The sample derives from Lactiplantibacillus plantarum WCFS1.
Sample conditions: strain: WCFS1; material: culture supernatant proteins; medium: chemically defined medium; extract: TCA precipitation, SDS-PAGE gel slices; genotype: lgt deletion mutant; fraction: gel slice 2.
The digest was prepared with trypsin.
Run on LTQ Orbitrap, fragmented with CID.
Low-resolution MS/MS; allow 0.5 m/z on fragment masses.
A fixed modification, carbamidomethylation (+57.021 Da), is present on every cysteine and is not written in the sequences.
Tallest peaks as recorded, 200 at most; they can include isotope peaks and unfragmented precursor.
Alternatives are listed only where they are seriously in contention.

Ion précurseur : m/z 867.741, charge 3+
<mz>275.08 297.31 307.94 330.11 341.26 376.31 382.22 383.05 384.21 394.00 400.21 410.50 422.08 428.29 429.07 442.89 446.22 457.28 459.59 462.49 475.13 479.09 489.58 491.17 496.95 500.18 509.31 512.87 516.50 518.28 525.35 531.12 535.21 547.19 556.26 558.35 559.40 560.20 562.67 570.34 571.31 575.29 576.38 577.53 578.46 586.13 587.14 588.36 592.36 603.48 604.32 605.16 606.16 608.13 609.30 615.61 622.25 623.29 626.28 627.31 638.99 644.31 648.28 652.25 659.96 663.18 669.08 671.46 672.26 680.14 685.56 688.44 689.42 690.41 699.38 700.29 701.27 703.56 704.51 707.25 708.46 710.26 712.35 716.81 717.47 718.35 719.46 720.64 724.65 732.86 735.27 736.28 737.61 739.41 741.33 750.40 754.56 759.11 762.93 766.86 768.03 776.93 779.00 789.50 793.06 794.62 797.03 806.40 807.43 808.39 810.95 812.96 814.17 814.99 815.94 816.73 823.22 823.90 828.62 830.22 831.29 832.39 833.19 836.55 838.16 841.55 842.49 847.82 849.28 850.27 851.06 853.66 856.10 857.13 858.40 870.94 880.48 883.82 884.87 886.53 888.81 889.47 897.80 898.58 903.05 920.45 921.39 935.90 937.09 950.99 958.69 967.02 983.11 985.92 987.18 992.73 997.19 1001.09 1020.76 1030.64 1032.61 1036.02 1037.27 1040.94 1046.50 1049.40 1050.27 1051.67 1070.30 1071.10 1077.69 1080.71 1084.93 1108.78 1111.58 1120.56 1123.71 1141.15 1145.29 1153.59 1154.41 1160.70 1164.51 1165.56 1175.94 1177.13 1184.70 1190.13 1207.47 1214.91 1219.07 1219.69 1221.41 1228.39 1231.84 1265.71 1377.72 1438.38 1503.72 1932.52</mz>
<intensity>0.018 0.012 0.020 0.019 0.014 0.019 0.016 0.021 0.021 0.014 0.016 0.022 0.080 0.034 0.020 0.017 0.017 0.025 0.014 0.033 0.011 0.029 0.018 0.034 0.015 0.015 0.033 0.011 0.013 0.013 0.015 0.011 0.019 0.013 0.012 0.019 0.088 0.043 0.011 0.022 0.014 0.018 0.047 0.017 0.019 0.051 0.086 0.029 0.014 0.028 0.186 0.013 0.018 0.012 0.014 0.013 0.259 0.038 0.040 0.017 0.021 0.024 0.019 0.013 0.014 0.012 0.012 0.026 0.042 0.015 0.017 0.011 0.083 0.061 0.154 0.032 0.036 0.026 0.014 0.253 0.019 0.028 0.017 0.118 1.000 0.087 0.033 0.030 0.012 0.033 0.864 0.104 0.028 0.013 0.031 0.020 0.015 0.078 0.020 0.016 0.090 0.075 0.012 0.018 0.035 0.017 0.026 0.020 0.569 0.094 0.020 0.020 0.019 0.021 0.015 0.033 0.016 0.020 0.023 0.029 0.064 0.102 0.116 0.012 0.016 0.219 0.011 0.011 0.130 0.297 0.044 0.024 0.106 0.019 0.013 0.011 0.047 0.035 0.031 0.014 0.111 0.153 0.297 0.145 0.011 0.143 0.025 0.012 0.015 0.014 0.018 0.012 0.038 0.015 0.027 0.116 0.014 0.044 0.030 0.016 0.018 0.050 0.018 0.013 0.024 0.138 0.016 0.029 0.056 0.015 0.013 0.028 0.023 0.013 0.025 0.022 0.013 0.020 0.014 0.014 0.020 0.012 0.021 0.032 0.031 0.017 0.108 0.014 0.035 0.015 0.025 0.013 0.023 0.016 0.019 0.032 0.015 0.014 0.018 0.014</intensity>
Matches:
  SSSSSKQTANWTESAELPTM(ox)DISK, probability 90%
Elemental formula: C107H173N29O44S | Cleavages seen: 9 of 23 | Residues the ladder does not order: S1-W11, T19-I22, S23-K24
Annotated peaks: 604.32 y11^2+; 710.26 y6; 716.81 y19-H2O^3+; 741.33 b14^2+; 768.03 b15-H2O^2+; 776.93 b15^2+; 807.43 y7; 808.39 y7 M+1; 832.39 b16-H2O^2+; 841.55 b16^2+; 888.81 b17-H2O^2+; 897.80 b17^2+; 920.45 y8; 921.39 y8 M+1; 1049.40 y9; 1050.27 y9 M+1; 1120.56 y10; 1164.51 b11; 1184.70 b22^2+; 1207.47 y11; 1265.71 b12